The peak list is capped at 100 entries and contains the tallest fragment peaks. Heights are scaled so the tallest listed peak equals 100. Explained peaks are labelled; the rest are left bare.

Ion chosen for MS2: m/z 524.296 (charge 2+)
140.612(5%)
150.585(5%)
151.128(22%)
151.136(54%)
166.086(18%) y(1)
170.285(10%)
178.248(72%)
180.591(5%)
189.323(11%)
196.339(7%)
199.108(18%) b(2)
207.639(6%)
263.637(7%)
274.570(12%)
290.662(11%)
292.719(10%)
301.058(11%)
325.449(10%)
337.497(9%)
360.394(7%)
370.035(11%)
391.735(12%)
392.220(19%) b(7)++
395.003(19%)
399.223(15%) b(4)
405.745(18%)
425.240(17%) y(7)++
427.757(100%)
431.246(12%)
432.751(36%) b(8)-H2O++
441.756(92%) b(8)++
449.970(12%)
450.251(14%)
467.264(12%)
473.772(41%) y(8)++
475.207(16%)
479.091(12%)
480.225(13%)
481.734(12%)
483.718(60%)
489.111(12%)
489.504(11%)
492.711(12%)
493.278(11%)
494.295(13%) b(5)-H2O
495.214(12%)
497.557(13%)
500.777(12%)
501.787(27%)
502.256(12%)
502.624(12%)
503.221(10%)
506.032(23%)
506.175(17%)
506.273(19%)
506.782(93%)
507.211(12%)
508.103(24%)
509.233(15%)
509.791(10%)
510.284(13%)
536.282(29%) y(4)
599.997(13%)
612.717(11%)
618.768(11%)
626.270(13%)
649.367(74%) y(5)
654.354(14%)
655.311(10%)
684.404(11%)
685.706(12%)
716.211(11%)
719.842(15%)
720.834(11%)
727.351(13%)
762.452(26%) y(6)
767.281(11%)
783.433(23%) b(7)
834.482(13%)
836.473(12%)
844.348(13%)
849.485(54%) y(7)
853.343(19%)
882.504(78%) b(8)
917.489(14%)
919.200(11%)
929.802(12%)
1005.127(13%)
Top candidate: TPSLLRDVF, probability 99%
PTMs: none
Formula: C48H78N12O14
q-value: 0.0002
Protein: BH3-interacting domain death agonist (BID, P55957)
Protein positions: 163-171
Residues whose order the peaks leave open: R6-D7

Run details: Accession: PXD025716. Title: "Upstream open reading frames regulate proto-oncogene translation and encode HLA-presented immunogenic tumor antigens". Source species: Homo sapiens. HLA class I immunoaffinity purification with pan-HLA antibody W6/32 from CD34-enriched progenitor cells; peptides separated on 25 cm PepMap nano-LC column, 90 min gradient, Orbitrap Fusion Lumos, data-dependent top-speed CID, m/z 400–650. Recorded for this sample: material: CD34-enriched hematopoietic progenitor cells from mobilized blood; clinical group: benign (no hematological malignancy); extract: HLA class I peptides (W6/32 immunoaffinity); method: nano-LC-MS/MS, Orbitrap Fusion Lumos, CID, positive. The spectra come from peptides that were not subjected to protease digestion. Fragmentation method: CID.